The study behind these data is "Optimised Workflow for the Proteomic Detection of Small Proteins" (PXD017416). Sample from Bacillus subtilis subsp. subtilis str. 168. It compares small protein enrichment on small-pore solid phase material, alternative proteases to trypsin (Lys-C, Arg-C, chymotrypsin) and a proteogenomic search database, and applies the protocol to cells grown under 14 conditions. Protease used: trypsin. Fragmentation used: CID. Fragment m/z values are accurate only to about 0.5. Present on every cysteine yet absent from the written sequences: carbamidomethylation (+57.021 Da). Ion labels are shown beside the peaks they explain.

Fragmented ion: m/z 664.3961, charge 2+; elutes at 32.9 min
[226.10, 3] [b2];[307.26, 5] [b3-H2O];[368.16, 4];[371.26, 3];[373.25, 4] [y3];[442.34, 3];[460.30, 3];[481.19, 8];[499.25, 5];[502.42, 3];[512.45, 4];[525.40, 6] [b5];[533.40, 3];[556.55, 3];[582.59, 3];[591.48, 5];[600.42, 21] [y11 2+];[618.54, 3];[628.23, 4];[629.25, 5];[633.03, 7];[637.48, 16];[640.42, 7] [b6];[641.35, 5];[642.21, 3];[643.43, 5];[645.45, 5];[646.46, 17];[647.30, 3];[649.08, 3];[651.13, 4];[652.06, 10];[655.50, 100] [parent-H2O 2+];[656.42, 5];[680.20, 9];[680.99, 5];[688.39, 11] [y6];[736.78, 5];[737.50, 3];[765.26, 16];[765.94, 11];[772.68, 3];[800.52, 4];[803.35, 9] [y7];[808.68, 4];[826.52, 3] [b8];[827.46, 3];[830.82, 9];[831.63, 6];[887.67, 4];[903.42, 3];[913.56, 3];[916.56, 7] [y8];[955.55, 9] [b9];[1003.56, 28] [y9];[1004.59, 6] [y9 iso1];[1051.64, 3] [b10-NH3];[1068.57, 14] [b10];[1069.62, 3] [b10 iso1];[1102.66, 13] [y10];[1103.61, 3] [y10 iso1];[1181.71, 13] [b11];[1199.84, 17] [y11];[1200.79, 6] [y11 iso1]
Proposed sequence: KPVSLDSVELIK
P(correct): 99%
Monoisotopic mass: 1326.7759 Da; Error: +1.3 ppm; Share of listed intensity explained: 56%; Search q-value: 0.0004; Protein match: General stress protein Ctc (ctc, P14194); Organism: Bacillus subtilis; Observed mass: 1326.778 Da; Cleavage: one end was not made by the enzyme